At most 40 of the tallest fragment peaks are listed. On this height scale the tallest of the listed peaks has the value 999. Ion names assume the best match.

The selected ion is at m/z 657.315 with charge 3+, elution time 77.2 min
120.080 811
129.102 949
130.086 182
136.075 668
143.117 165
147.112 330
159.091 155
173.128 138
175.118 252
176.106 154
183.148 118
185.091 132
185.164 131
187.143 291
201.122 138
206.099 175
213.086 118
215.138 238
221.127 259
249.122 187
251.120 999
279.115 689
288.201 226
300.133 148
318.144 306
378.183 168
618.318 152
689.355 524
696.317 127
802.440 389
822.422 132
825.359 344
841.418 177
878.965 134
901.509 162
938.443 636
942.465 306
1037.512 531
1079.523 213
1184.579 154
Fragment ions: 120.08 = immonium F; 129.10 = y1-H2O; 130.09 = y1-NH3; 147.11 = y1; 221.13 = a2; 249.12 = b2; 318.14 = b3-H2O; 618.32 = y5; 689.36 = y6; 802.44 = y7; 901.51 = y8
Peptide candidates:
1. FTSVPDSMGM[Oxidation]VLAQQNTK 50%
2. FTSVPDSM[Oxidation]GMVLAQQNTK 40%
Measured neutral mass: 1968.923 Da

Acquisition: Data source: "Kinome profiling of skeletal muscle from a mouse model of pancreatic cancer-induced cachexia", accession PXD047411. Sampled organism(s): Mus musculus. Sample conditions: strain: C57BL/6J; material: quadriceps muscle; extract: multiplexed kinase inhibitor bead enrichment. The protease here was trypsin. Fragment spectra were generated by HCD and measured on Q Exactive HF.